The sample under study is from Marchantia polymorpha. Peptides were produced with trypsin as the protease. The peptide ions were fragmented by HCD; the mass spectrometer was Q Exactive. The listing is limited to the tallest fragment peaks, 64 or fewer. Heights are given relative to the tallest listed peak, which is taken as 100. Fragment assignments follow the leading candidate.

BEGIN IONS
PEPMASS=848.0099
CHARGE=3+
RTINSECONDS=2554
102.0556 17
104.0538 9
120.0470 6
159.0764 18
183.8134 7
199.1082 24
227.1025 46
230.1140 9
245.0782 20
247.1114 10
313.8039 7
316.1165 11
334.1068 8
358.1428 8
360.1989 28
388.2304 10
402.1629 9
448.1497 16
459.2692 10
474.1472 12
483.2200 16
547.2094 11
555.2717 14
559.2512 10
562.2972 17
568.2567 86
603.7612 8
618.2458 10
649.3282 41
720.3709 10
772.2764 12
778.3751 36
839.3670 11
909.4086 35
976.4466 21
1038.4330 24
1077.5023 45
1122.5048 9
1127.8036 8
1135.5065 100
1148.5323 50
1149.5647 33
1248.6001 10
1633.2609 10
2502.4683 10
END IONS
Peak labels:
y4	388.23
y6	562.30
y7	649.33
y8	778.38
y9	909.41
y11	1135.51
y11^2	568.26
b2	159.08
b3	230.11
b5	402.16
y11-H2O^2	559.25
b9-H2O	772.28
int PE-CO	199.11
int PE	227.10
int DE	245.08
int ADE	316.12
int PEM	358.14
Imm-E	102.06
Imm-M	104.05
Leading candidate: SAAGDDDASSSGADEAPEMESSSGGVR - 90%
Elemental formula: C96H152N30O49S
Calculated monoisotopic mass: 2541.0045 Da
Bonds covered: 9 of 26
From protein: NAD(P)-binding domain-containing protein (Mp_3g04800, A0AAF6AXH3)
Location: 85-111
Precursor neutral mass: 2541.008 Da